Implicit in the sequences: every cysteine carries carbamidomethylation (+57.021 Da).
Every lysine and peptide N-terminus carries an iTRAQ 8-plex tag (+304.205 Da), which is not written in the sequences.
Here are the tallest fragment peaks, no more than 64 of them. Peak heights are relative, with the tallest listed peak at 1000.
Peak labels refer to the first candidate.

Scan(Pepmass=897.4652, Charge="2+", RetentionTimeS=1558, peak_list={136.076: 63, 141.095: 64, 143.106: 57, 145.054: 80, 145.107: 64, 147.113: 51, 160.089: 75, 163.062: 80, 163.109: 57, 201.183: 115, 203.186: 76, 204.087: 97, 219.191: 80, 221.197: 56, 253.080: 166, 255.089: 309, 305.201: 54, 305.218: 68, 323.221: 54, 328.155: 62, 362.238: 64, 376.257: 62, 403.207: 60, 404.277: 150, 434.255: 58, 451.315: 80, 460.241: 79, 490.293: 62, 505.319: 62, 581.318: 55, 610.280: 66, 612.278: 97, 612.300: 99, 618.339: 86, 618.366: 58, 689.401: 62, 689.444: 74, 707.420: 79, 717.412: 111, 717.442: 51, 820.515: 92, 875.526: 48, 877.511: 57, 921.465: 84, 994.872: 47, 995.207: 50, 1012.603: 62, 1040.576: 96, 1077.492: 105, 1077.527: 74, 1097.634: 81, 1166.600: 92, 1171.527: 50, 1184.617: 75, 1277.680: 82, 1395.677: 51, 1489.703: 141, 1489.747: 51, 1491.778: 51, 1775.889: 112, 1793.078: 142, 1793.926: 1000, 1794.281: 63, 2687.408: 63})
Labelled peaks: 403.207 y3 +PMR | 1077.527 y9 | 362.238 b1 +G | 490.293 b2 +Q | 618.339 b3 +Q | 717.412 b4 +V | 1793.926 prec
What it could be:
* GQQVPVFMAEPMR: 90%
PTMs: only the fixed ones
Molecular formula: C72[13C]7H128N21[15N]O21S2
Monoisotopic mass: 1792.9271 Da
Mass error: -6.3 ppm
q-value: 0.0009
Species: Arachis hypogaea
Residues whose order the peaks leave open: P5-E10, P11-R13

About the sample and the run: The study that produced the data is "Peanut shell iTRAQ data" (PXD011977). In terms of species, the sample is from Arachis hypogaea. Conditions of this sample: run type: fraction series; material: shell; extract: high-pH reversed-phase peptide fraction; itraq channels: mixed treatment conditions. Proteolytic enzyme: trypsin. The measurements were made on TripleTOF 5600.